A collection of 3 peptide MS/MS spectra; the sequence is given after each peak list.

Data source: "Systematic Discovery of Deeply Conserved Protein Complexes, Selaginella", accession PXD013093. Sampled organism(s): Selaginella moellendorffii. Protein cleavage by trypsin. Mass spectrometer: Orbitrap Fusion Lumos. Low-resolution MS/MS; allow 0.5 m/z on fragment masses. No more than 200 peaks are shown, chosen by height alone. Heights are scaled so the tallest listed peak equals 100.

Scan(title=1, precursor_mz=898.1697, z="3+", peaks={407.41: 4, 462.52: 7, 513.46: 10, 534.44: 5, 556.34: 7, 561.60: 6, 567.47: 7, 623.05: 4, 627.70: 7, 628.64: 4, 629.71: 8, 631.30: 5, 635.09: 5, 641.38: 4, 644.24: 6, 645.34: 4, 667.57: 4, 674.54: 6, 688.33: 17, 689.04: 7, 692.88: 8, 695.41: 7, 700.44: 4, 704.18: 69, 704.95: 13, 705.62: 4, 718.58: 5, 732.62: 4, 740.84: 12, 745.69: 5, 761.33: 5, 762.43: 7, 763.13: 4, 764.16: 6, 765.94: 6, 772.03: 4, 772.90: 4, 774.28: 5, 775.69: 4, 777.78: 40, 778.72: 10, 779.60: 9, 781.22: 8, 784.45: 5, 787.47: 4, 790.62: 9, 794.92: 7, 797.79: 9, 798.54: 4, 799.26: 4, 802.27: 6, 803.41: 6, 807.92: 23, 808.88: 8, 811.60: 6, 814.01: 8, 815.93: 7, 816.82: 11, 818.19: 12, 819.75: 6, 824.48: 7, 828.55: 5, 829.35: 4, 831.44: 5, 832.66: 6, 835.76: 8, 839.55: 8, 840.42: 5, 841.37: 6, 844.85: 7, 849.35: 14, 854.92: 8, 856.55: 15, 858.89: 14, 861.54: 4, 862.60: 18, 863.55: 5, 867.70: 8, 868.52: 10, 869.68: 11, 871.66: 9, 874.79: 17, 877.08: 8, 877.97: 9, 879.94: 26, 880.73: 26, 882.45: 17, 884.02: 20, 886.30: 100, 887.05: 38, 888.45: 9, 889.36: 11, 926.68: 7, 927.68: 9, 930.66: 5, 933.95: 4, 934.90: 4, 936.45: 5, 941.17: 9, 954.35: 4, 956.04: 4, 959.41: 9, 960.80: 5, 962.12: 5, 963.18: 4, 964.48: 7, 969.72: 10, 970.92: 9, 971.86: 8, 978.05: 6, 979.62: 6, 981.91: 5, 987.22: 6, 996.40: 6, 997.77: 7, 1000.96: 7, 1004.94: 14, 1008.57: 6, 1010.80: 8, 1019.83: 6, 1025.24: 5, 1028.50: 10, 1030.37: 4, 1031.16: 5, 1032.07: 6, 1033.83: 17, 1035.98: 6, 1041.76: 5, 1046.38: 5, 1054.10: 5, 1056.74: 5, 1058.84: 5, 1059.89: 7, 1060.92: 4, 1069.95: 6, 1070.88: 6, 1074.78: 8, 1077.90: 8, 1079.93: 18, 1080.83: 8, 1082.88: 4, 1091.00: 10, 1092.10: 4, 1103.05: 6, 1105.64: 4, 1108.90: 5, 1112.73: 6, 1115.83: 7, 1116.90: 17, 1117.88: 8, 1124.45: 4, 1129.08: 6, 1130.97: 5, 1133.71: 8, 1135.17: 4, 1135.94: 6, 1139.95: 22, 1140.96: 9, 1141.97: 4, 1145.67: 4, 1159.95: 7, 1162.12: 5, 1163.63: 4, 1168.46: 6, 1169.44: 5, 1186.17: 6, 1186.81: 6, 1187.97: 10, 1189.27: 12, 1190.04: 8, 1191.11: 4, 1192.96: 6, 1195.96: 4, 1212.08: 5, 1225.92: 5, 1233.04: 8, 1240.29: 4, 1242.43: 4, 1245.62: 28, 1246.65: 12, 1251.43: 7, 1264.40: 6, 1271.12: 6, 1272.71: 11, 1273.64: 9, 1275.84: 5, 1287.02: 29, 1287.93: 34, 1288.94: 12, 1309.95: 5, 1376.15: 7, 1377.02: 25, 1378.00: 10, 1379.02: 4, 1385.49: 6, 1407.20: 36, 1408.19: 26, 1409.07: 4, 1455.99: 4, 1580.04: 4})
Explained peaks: y13 2+ = 704.18, y14 2+ = 777.78, b14 = 1287.02, b25 2+ = 1245.62, b17 2+ = 807.92, b13 = 1139.95, y10 = 1079.93, y16 2+ = 862.60, b21 2+ = 1033.83, y7 = 740.84, y8 = 869.68, b22 2+ = 1091.00, y5 = 513.46, b11 = 969.72, b13 M+1 = 1140.96, y10 M+1 = 1080.83, b15 2+ = 692.88, y6 = 627.70, y12 = 1309.95
Peptide call: KSGGLLGGIVSGLFPDDPLELNPVLGK (confidence 99%)
Theoretical neutral mass: 2691.4847 Da
Organism: Selaginella moellendorffii

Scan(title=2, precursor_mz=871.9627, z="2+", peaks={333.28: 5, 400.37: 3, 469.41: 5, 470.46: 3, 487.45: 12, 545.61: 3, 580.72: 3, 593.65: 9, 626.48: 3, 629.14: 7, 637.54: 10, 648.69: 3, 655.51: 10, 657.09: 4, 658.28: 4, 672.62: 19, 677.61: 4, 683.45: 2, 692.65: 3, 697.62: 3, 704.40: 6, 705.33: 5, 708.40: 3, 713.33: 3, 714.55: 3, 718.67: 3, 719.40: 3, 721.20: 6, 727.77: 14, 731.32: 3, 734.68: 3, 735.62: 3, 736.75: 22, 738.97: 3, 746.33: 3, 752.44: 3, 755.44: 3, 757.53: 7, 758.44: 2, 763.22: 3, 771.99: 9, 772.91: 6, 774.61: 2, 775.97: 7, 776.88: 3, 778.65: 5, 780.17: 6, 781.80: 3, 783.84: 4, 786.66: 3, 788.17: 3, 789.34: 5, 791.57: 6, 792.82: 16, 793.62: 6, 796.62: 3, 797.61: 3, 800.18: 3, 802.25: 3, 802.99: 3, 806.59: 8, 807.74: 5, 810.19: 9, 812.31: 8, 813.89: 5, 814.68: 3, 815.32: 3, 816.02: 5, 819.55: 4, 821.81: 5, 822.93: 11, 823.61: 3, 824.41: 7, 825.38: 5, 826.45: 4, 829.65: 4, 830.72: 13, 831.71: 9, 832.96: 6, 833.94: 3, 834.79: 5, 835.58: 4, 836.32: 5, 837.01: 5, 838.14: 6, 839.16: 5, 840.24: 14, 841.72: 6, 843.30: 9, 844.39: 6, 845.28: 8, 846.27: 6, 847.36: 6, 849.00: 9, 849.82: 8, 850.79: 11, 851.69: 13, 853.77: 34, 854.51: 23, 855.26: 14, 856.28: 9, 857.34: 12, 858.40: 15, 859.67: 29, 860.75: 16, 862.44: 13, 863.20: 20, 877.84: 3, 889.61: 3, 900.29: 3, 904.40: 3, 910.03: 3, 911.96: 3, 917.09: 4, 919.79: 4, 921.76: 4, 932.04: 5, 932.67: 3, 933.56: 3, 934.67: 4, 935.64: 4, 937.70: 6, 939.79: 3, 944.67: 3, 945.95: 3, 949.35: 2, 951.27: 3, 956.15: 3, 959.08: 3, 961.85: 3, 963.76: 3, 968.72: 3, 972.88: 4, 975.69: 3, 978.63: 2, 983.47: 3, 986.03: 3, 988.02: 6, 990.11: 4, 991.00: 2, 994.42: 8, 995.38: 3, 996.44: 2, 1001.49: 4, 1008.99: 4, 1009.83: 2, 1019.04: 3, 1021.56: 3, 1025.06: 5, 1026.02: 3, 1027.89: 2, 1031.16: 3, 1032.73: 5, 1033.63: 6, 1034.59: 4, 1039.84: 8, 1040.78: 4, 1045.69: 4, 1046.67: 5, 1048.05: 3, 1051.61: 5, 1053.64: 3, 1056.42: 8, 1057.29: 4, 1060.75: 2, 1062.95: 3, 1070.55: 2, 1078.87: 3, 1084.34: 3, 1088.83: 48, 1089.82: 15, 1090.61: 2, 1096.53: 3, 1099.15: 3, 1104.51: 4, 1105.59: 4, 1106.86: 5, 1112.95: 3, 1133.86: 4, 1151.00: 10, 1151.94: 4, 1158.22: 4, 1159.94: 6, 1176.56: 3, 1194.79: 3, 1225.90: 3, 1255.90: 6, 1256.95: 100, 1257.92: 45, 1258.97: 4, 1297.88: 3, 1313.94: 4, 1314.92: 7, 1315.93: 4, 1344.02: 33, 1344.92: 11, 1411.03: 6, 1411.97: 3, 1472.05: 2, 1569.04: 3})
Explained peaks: y12 = 1256.95, y10 = 1088.83, y12 M+1 = 1257.92, y13 = 1344.02, y8-H2O = 859.67, y14 2+ = 736.75, parent-H2O 2+ = 863.20, y13 2+ = 672.62, y8-H2O M+1 = 860.75, y10 M+1 = 1089.82, y14-H2O 2+ = 727.77, b5 = 487.45, y13 M+1 = 1344.92, b7 = 655.51, b12 = 1151.00, b7-H2O = 637.54, y5 = 593.65, y7 = 806.59, b14 = 1411.03, b10 = 937.70, y7 M+1 = 807.74, b5-H2O = 469.41, b12 M+1 = 1151.94, b14 M+1 = 1411.97, y6 = 692.65, b16 = 1569.04, b13 = 1297.88, b4 = 400.37, y14 = 1472.05
Peptide call: SAIQSPAPNANVFLSAR (confidence 99%)
Theoretical neutral mass: 1741.9111 Da

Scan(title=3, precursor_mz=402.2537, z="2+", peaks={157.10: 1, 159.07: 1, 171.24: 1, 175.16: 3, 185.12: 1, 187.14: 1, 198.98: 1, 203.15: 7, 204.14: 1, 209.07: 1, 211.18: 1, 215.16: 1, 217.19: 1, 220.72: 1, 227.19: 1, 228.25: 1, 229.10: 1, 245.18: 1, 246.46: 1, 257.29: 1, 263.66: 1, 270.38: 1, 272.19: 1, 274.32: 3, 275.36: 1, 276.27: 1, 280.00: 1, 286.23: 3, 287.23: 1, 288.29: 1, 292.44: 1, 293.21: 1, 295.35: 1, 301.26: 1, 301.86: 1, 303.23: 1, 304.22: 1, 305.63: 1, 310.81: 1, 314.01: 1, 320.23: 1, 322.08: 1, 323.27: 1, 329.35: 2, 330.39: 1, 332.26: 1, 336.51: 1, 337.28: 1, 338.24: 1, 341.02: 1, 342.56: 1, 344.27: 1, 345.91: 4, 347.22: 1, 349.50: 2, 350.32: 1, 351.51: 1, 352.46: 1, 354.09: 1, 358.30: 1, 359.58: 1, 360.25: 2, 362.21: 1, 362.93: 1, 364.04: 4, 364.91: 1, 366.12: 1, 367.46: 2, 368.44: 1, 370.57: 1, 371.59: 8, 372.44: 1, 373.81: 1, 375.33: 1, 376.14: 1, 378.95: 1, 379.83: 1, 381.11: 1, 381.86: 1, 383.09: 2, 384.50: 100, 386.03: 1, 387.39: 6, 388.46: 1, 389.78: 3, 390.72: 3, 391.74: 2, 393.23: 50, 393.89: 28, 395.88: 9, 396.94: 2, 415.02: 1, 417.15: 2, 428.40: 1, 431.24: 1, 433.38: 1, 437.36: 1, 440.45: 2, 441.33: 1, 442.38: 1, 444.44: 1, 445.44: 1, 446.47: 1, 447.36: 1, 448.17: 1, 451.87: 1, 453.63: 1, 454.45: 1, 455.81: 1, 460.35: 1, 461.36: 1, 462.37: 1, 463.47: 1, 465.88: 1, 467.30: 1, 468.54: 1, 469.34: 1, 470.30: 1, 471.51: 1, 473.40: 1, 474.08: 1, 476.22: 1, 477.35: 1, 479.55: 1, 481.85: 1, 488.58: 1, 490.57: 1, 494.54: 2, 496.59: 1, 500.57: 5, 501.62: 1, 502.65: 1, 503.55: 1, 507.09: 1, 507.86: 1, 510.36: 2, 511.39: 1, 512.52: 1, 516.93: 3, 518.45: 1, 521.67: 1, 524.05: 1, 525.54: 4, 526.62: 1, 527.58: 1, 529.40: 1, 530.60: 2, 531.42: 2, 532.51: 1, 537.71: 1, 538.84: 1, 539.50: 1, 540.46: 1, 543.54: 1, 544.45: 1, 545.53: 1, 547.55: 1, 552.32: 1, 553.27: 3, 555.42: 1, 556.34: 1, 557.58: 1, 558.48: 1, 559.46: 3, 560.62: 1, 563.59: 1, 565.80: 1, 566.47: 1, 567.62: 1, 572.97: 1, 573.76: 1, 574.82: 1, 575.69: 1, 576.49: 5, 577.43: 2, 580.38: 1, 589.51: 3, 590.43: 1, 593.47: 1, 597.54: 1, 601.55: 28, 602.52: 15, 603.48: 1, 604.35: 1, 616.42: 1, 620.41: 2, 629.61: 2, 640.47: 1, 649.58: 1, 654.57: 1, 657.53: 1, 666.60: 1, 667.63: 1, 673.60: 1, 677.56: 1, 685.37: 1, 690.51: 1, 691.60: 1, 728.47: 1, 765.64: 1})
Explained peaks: parent-H2O 2+ = 393.23, y5 = 601.55, b2 = 203.15, y3 = 387.39, y4 = 500.57, b3-H2O = 286.23, y2 = 274.32, b5 = 530.60, b6 = 629.61, y4 M+1 = 501.62, y3 M+1 = 388.46
Peptide call: TTTILVR (confidence 95%)
Theoretical neutral mass: 802.4913 Da